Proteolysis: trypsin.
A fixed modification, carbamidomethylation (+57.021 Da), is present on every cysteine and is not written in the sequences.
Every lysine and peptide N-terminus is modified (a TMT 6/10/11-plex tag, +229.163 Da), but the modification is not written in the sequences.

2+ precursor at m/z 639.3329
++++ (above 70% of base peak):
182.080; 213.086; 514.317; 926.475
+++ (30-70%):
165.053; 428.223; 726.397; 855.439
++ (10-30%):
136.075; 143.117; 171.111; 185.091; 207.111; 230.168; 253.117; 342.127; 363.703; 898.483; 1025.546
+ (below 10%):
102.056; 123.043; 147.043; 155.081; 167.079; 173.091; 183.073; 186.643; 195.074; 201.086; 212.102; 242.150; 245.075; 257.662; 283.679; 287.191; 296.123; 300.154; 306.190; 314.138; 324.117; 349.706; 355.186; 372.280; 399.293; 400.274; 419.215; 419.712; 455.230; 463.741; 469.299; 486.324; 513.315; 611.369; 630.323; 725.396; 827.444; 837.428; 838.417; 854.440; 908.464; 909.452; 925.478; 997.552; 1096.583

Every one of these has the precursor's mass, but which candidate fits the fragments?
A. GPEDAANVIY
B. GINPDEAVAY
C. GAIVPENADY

Selected: B, GINPDEAVAY.

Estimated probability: 0.99
Marked peaks: 102.06: imm. E | 136.08: imm. Y | 143.12: internal AV-CO | 171.11: internal AV | 173.09: internal EA-CO | 182.08: y1 | 185.09: internal PD-CO | 201.09: internal EA | 212.10: internal NP | 213.09: internal PD | 230.17: whole tag | 242.15: internal AVA | 245.08: internal DE | 253.12: y2 | 287.19: b1 | 300.15: internal EAV | 324.12: internal PDE-H2O | 342.13: internal PDE | 372.28: a2 | 400.27: b2 | 486.32: a3 | 514.32: b3 | 611.37: b4 | 630.32: parent-H2O++ | 726.40: b5 | 827.44: a6 | 837.43: b6-H2O | 838.42: b6-NH3 | 855.44: b6 | 898.48: a7 | 908.46: b7-H2O | 909.45: b7-NH3 | 926.48: b7 | 997.55: a8 | 1025.55: b8 | 1096.58: b9